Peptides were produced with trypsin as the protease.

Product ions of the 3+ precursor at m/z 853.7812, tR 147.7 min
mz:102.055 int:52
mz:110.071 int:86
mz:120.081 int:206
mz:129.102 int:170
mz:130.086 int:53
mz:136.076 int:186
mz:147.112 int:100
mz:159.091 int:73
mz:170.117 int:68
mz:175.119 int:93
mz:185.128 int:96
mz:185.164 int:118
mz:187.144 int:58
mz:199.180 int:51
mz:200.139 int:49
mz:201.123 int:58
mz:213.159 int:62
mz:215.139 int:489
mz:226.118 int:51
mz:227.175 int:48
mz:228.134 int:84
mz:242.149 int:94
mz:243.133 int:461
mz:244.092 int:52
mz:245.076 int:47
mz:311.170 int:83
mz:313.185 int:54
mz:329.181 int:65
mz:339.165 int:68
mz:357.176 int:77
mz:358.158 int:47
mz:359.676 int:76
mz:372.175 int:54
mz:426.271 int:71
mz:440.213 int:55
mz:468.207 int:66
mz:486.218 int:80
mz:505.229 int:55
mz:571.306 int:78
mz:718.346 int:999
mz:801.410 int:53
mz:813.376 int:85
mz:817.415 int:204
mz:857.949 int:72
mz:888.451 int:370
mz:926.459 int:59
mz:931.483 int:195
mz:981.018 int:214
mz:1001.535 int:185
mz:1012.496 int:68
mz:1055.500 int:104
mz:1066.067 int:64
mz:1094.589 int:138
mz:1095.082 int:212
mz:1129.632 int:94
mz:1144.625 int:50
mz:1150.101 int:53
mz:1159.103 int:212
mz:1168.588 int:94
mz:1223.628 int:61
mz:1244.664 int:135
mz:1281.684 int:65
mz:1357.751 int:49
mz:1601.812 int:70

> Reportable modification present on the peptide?
No.

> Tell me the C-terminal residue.
R (arginine).

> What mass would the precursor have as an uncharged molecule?
Taking the proton mass 1.00728 off the m/z and then multiplying by 3 gives 2558.322 Da.

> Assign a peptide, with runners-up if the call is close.
IEEGGIVFIDEIDKIAVPANSSSR, secure

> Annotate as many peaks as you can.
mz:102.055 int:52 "Imm-E"
mz:110.071 int:86 "?"
mz:120.081 int:206 "Imm-F"
mz:129.102 int:170 "?"
mz:130.086 int:53 "?"
mz:136.076 int:186 "?"
mz:147.112 int:100 "?"
mz:159.091 int:73 "?"
mz:170.117 int:68 "?"
mz:175.119 int:93 "y1"
mz:185.128 int:96 "internal IA"
mz:185.164 int:118 "internal IV-CO"
mz:187.144 int:58 "?"
mz:199.180 int:51 "?"
mz:200.139 int:49 "?"
mz:201.123 int:58 "?"
mz:213.159 int:62 "internal IV"
mz:215.139 int:489 "a2"
mz:226.118 int:51 "?"
mz:227.175 int:48 "?"
mz:228.134 int:84 "internal GGI"
mz:242.149 int:94 "?"
mz:243.133 int:461 "b2"
mz:244.092 int:52 "internal EGG"
mz:245.076 int:47 "internal DE"
mz:311.170 int:83 "?"
mz:313.185 int:54 "?"
mz:329.181 int:65 "?"
mz:339.165 int:68 "?"
mz:357.176 int:77 "internal EGGI"
mz:358.158 int:47 "internal IDE"
mz:359.676 int:76 "y7++"
mz:372.175 int:54 "b3"
mz:426.271 int:71 "?"
mz:440.213 int:55 "?"
mz:468.207 int:66 "b5-H2O"
mz:486.218 int:80 "b5"
mz:505.229 int:55 "internal FIDE"
mz:571.306 int:78 "?"
mz:718.346 int:999 "y7"
mz:801.410 int:53 "y15++"
mz:813.376 int:85 "?"
mz:817.415 int:204 "y8"
mz:857.949 int:72 "y16++"
mz:888.451 int:370 "y9"
mz:926.459 int:59 "?"
mz:931.483 int:195 "y17++"
mz:981.018 int:214 "y18++"
mz:1001.535 int:185 "y10"
mz:1012.496 int:68 "?"
mz:1055.500 int:104 "?"
mz:1066.067 int:64 "y20++"
mz:1094.589 int:138 "y21++"
mz:1095.082 int:212 "y21++ iso1"
mz:1129.632 int:94 "y11"
mz:1144.625 int:50 "?"
mz:1150.101 int:53 "y22-H2O++"
mz:1159.103 int:212 "y22++"
mz:1168.588 int:94 "?"
mz:1223.628 int:61 "y23++"
mz:1244.664 int:135 "y12"
mz:1281.684 int:65 "?"
mz:1357.751 int:49 "y13"
mz:1601.812 int:70 "y15"

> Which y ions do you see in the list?
y1, y7, y8, y9, y10, y11, y12, y13, y15, y16, y17, y18, y20, y21, y22 and y23.

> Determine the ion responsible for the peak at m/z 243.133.
Assignment for m/z 243.133: b2, i.e. the first 2 residues (IE), charge 1+.

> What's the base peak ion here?
Identity of m/z 718.346: y7 - the last 7 residues (PANSSSR), charge 1+.